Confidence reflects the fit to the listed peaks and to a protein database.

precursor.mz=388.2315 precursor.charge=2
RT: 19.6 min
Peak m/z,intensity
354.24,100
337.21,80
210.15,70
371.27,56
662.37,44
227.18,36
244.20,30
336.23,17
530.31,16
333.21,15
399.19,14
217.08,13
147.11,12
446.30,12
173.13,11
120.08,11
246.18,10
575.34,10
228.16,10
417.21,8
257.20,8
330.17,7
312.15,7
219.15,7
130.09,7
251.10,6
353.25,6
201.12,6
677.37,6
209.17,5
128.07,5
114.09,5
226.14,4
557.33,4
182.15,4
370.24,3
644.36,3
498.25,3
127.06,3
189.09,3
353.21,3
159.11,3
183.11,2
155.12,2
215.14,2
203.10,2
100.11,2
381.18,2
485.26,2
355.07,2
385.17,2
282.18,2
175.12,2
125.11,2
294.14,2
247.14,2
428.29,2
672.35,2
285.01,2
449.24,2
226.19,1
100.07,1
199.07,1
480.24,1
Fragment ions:
* 130.09 = y1-NH3
* 147.11 = y1
* 173.13 = a2
* 183.11 = b2-H2O
* 201.12 = b2
* 215.14 = y4-NH3(2+)
* 246.18 = y2
* 312.15 = b3-H2O
* 330.17 = b3
* 333.21 = y3
* 428.29 = y4-H2O
* 446.30 = y4
* 557.33 = y5-H2O
* 575.34 = y5
* 644.36 = y6-H2O
* 662.37 = y6
Hits:
#1 LSELSVK [confident]
Elemental formula: C34H62N8O12
Monoisotopic mass: 774.4487 Da
Mass error: -0.4 ppm
Cleavages seen: 6 of 6
Protein's organism: Acanthamoeba castellanii

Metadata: This one is from Acanthamoeba castellanii str. Neff. Sample details: strain: Neff; material: purified mature cyst walls. Digestion: trypsin.